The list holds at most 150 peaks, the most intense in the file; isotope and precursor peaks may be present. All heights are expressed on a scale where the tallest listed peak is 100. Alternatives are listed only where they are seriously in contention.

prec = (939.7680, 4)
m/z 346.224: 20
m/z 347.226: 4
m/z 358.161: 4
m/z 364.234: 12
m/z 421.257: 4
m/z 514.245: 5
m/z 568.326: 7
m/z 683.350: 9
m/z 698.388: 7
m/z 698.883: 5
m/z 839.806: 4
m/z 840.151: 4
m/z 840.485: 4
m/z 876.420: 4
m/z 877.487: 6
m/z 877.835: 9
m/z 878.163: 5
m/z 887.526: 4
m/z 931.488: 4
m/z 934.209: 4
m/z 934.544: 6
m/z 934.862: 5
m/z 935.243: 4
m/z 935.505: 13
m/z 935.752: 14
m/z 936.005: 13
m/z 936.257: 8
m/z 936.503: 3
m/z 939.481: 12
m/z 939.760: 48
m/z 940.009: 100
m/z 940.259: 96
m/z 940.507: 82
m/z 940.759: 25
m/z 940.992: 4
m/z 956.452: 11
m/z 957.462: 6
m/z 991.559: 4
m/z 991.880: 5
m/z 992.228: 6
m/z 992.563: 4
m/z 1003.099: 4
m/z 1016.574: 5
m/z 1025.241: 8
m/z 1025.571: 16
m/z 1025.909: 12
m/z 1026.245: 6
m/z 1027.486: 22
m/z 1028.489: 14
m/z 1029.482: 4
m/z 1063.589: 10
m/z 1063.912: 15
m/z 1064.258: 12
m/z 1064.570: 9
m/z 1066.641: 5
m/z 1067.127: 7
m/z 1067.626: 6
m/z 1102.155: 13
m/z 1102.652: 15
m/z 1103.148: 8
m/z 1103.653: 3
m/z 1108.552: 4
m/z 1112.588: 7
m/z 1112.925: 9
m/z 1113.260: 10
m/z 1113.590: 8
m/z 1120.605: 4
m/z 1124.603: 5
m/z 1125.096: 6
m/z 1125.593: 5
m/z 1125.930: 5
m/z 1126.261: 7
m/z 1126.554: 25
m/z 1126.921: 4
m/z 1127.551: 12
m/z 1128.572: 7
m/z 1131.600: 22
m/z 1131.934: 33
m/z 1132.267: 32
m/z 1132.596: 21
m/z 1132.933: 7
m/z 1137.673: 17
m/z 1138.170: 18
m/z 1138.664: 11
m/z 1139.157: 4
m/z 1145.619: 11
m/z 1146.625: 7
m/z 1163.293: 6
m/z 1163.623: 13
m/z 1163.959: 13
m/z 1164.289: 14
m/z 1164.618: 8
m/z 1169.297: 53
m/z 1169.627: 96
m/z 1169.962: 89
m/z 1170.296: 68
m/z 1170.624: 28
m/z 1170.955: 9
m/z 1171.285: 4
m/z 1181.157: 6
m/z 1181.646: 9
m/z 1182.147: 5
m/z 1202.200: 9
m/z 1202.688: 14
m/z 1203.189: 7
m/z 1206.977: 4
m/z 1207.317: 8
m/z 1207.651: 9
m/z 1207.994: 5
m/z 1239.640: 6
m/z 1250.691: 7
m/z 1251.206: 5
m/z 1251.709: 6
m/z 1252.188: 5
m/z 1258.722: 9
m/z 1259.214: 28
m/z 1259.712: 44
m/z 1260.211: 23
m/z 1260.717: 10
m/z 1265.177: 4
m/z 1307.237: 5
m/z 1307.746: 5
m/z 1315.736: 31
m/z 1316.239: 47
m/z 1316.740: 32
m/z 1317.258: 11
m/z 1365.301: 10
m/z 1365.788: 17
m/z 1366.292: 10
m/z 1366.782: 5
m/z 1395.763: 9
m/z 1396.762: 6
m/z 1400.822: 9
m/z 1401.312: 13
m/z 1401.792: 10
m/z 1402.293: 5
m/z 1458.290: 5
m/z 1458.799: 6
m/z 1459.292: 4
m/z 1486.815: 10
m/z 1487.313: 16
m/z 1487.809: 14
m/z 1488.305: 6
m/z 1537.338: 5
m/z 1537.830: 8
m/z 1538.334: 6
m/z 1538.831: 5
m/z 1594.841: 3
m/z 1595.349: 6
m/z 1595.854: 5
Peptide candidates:
1. HILGFDTGDAVLNEAAQILRLLHIEELRELQTK | very strong, 99%
Molecular formula: C167H275N47O51 | Calculated monoisotopic mass: 3755.0370 Da | Share of listed intensity explained: 64% | Bond coverage: 21 of 32 | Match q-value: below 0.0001 | Protein's organism: Mus musculus | Precursor neutral mass: 3755.043 Da | Residues whose order the peaks leave open: G8-D9, Q17-L21, L27-K33
Labelled peaks: {"346.224": "b3-H2O", "347.226": "b3-H2O isotope", "364.234": "b3", "421.257": "b4", "514.245": "b10++", "568.326": "b5", "683.350": "b6", "698.388": "y11++", "839.806": "y21+++", "877.487": "y22+++", "887.526": "y7", "934.209": "y24+++", "934.544": "y24+++ isotope", "935.505": "prec-NH3++++", "935.752": "prec-NH3++++ isotope", "936.005": "prec-NH3++++ 2nd isotope", "936.257": "prec-NH3++++ 3rd isotope", "956.452": "b9", "957.462": "b9 isotope", "991.559": "y26+++", "1016.574": "y8", "1025.241": "y27+++", "1025.571": "y27+++ isotope", "1025.909": "y27+++ 2nd isotope", "1026.245": "y27+++ 3rd isotope", "1027.486": "b10", "1028.489": "b10 isotope", "1063.589": "y28+++", "1066.641": "y17++", "1102.155": "y18++", "1102.652": "y18++ isotope", "1103.148": "y18++ 2nd isotope", "1103.653": "y18++ 3rd isotope", "1108.552": "b11-H2O", "1112.588": "y29+++", "1112.925": "y29+++ isotope", "1113.260": "y29+++ 2nd isotope", "1113.590": "y29+++ 3rd isotope", "1124.603": "b21++", "1125.096": "b21++ isotope", "1125.593": "b21++ 2nd isotope", "1126.554": "b11", "1127.551": "b11 isotope", "1128.572": "y9-NH3", "1131.600": "y30+++", "1131.934": "y30+++ isotope", "1132.267": "y30+++ 2nd isotope", "1132.596": "y30+++ 3rd isotope", "1137.673": "y19++", "1138.170": "y19++ isotope", "1138.664": "y19++ 2nd isotope", "1139.157": "y19++ 3rd isotope", "1145.619": "y9", "1146.625": "y9 isotope", "1169.297": "y31+++", "1169.627": "y31+++ isotope", "1169.962": "y31+++ 2nd isotope", "1170.296": "y31+++ 3rd isotope", "1181.157": "b22++", "1202.200": "y20++", "1206.977": "y32+++", "1207.317": "y32+++ isotope", "1207.651": "y32+++ 2nd isotope", "1207.994": "y32+++ 3rd isotope", "1239.640": "b12", "1250.691": "y21-NH3++", "1258.722": "y10", "1259.214": "y21++", "1259.712": "y21++ isotope", "1260.211": "y21++ 2nd isotope", "1260.717": "y21++ 3rd isotope", "1307.237": "y22-NH3++", "1307.746": "y22-NH3++ isotope", "1315.736": "y22++", "1316.239": "y22++ isotope", "1316.740": "y22++ 2nd isotope", "1365.301": "y23++", "1395.763": "y11", "1396.762": "y11 isotope", "1400.822": "y24++", "1401.312": "y24++ isotope", "1486.815": "y26++", "1487.313": "y26++ isotope", "1487.809": "y26++ 2nd isotope", "1488.305": "y26++ 3rd isotope", "1537.338": "y27++", "1537.830": "y27++ isotope", "1538.334": "y27++ 2nd isotope", "1538.831": "y27++ 3rd isotope", "1594.841": "y28++", "1595.349": "y28++ isotope", "1595.854": "y28++ 2nd isotope"}

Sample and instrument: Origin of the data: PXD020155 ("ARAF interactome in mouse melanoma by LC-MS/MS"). Origin (species): Mus musculus. Recorded for this sample: strain: NRAS-mutated mouse melanoma cells; material: cultured melanoma cells; medium: HAM F-12 with 10% fetal bovine serum; extract: anti-ARAF immunoprecipitation, on-bead tryptic digest. Protein cleavage by trypsin. MS2 spectra: HCD, acquired on Q Exactive HF-X.